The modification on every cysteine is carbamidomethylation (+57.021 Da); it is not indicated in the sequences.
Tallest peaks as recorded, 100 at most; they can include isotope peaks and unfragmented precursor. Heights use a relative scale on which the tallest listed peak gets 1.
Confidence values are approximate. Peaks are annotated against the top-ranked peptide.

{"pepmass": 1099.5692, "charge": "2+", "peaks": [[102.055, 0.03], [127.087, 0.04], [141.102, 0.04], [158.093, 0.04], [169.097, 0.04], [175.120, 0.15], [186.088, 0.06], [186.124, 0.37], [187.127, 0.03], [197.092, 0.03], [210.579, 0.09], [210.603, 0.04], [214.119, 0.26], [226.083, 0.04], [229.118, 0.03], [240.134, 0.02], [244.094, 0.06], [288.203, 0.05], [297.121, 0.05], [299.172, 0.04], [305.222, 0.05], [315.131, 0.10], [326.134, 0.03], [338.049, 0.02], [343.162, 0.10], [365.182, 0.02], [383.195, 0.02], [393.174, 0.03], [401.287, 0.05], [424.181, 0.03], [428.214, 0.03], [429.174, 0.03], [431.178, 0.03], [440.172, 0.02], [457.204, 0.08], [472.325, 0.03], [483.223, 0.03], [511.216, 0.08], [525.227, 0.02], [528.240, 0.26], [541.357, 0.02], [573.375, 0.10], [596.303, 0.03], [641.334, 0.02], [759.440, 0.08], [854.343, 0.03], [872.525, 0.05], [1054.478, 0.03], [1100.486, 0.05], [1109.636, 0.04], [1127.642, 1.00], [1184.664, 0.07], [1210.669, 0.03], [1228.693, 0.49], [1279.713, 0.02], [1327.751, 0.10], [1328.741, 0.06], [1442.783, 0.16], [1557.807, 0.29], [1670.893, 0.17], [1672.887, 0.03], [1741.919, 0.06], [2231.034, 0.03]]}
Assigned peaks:
  102.055 immonium E
  158.093 y(1)-NH3
  175.120 y(1)
  186.088 NA internal
  186.124 a(2)
  187.127 a(2) M+1
  197.092 b(2)-NH3
  214.119 b(2)
  226.083 EN-H2O internal
  229.118 VE internal
  244.094 EN internal
  288.203 y(2)
  297.121 ENA-H2O internal
  299.172 NAL internal
  315.131 ENA internal
  326.134 b(3)-NH3
  343.162 b(3)
  401.287 y(3)
  428.214 ENAL internal
  431.178 DDVT internal
  440.172 b(4)-NH3
  457.204 b(4)
  472.325 y(4)
  511.216 b(5)-NH3
  528.240 b(5)
  573.375 y(5)
  641.334 b(6)
  759.440 y(7)
  854.343 b(8)-NH3
  872.525 y(8)
  1054.478 b(10)-NH3
  1109.636 y(11)-H2O
  1127.642 y(11)
  1210.669 y(12)-H2O
  1228.693 y(12)
  1327.751 y(13)
  1442.783 y(14)
  1557.807 y(15)
  1670.893 y(16)
  1741.919 y(17)
Sequence: NVENALDDVTPGTLGETALIR (prob. 99%)
Monoisotopic mass: 2197.1226 Da
Error: +0.5 ppm
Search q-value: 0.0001
Species: Cupriavidus necator
Order not shown by the fragments: N1-V2, P11-T13, G15-E16

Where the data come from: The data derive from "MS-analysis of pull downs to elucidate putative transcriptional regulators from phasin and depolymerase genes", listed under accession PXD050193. Organism: Cupriavidus necator H16. Sample conditions: strain: Re2058/pCB113 (derived from H16); material: promoter pull-down eluate from crude protein extract; medium: mineral salts medium with canola oil and urea; treatment: promoter DNA pull-down. Digest: trypsin. The peptides were measured on Q Exactive HF. Fragment peaks have been charge-reduced to 1+ wherever their charge could be determined.